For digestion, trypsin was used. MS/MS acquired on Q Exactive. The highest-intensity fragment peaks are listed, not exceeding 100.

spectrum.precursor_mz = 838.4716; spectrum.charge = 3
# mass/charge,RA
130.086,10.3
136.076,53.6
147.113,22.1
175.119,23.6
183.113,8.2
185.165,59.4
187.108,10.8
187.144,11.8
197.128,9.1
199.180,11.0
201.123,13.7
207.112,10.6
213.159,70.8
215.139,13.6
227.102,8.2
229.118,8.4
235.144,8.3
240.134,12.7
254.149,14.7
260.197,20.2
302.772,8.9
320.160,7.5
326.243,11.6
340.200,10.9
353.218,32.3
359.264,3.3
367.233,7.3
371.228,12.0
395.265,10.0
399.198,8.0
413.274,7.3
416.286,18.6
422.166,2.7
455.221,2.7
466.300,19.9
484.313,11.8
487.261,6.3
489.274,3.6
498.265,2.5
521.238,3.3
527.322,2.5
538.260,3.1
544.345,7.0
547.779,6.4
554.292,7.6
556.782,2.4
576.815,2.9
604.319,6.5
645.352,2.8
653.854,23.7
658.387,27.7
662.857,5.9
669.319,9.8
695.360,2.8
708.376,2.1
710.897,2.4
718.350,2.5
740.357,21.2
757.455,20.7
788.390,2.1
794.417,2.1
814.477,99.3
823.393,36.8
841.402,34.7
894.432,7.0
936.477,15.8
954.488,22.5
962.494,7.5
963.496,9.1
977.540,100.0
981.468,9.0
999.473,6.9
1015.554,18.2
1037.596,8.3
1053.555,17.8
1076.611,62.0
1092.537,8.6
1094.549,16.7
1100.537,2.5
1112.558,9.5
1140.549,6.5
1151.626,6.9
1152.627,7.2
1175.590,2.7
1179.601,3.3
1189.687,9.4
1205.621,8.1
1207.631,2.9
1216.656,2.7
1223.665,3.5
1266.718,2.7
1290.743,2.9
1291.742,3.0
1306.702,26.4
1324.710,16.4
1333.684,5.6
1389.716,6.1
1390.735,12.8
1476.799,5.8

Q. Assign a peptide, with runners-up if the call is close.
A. VIISAPGGKDVDATIVYGVNQGVLK
Probability correct: 99%

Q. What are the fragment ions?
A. y1+ = 147.113; y2+ = 260.197; y3+ = 359.264; y4+ = 416.286; y5+ = 544.345; y6+ = 658.387; y7+ = 757.455; y8+ = 814.477; y9+ = 977.540; y9++ = 489.274; y10+ = 1076.611; y11+ = 1189.687; y12+ = 1290.743; y14+ = 1476.799; y20++ = 1015.554; b2+ = 213.159; b3+ = 326.243; b4+ = 413.274; b5+ = 484.313; b11+ = 1037.596; b12+ = 1152.627; b12++ = 576.815; b13+ = 1223.665; b14+ = 1324.710; b14++ = 662.857; y1-NH3+ = 130.086; y5-NH3+ = 527.322; b4-H2O+ = 395.265; b5-H2O+ = 466.300; b14-H2O+ = 1306.702; b14-H2O++ = 653.854; a2+ = 185.165; internal IS-H2O = 183.113; internal TI-CO = 187.144; internal TI-H2O = 197.128; internal IS = 201.123; internal TI = 215.139; internal VYG = 320.160; internal PGGK = 340.200; internal GVNQ = 399.198; internal PGGKD = 455.221; internal PGGKDV = 554.292; immonium Y = 136.076; y12+ iso1 = 1291.742

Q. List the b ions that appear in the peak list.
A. b2, b3, b4, b5, b11, b12, b13 and b14.

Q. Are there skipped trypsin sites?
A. Missed cleavages: 1; C-terminal to K9.

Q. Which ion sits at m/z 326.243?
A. m/z 326.243 is identified as b3+, representing the first 3 residues (VII), charge 1+.

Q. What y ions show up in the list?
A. y1, y2, y3, y4, y5, y6, y7, y8, y9, y10, y11, y12, y14 and y20.